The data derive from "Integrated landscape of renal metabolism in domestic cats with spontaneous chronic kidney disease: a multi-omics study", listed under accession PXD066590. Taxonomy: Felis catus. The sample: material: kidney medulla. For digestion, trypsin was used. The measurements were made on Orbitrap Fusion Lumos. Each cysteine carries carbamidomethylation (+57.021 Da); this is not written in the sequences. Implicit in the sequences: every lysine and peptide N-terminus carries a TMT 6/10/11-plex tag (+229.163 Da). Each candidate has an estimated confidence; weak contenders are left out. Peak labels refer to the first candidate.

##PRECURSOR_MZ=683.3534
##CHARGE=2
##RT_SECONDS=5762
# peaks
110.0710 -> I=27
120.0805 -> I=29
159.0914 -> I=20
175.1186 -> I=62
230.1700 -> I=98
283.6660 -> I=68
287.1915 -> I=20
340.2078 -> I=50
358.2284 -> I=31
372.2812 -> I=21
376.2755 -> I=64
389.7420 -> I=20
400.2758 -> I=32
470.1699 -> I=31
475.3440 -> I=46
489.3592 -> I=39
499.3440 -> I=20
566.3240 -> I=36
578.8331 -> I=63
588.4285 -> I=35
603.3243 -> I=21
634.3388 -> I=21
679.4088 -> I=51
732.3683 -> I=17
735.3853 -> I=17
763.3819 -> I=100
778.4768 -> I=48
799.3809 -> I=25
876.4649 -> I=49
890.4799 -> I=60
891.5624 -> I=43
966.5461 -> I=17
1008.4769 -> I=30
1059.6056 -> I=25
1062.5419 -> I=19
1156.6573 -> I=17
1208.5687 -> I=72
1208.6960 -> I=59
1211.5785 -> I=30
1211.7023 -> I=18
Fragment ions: 175.1186 y1 +R; 603.3243 y4 +IWE; 732.3683 y5 +E; 1008.4769 y7 +FE; 358.2284 b1 +Q; 634.3388 b3 +FE; 763.3819 b4 +E; 876.4649 b5 +I; 1062.5419 b6 +W; 735.3853 a4; 120.0805 immonium F; 159.0914 immonium W; 230.1700 cleaved tag
Possible sequences:
1) QFEEIWER: 0.99
Mods: only the fixed ones; Calculated mass: 1364.6928 Da; Precursor error: -0.4 ppm; Matched intensity: 33%; Backbone bonds with an ion: 6 of 7; Source protein: Unconventional myosin-VI (MYO6, A0ABI7XDY8); Protein positions: 1257-1264; Taxon: Felis catus